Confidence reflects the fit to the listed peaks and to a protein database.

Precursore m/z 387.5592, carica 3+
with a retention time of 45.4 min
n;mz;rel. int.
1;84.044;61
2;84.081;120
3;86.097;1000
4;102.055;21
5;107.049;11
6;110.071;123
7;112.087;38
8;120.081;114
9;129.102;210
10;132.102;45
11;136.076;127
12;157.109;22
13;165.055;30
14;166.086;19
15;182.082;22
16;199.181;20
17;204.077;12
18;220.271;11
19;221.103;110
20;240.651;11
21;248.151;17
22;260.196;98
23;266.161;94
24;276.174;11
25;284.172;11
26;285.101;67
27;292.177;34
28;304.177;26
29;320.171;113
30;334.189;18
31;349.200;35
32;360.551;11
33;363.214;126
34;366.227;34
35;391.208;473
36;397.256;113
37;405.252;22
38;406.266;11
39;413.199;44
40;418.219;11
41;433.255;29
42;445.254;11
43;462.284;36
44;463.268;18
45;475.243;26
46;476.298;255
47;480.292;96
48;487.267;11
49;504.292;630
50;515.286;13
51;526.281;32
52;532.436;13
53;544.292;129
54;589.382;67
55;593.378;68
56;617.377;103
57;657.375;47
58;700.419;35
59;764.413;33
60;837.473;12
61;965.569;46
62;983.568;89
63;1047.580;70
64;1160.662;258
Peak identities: y1 +L at 132.102; y2 +K at 260.196; y3 +H at 397.256; y4 +M(ox) at 544.292; y5 +I at 657.375; b2 +RY at 320.171; b3 +A at 391.208; b4 +L at 504.292; b5 +I at 617.377; b6 +M(ox) at 764.413; b8(2+) +HK at 515.286; y4-CH4SO at 480.292; y4-H2O at 526.281; y5-CH4SO at 593.378; b4-NH3 at 487.267; b7-CH4SO at 837.473; b8-CH4SO at 965.569; a2 at 292.177; a3 at 363.214; a4 at 476.298; a5 at 589.382; p-CH4SO(3+) at 366.227; p at 1160.662; HK internal at 266.161; M(ox)H internal at 285.101; M(ox)HK internal at 413.199; K-NH3 immonium at 84.081; L/I immonium at 86.097; H immonium at 110.071; R-NH3 immonium at 112.087; Y immonium at 136.076
Candidates, best first:
#1 RYALIM(ox)HKL - confident, 99%
PTMs: oxidation on M6; Chemical formula: C53H89N15O12S; Precursor error: +1.9 ppm; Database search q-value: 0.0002; From protein: Zinc finger and BTB domain-containing protein 11 (ZBTB11, O95625); Protein's organism: Homo sapiens; Measured neutral mass: 1159.656 Da

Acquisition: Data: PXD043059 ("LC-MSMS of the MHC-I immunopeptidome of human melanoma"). Sample organism: Homo sapiens. Conditions of this sample: extract: MHC class I immunoprecipitated peptides. Note that the peptides were measured with no protease digestion. What were the spectra measured on? orbitrap.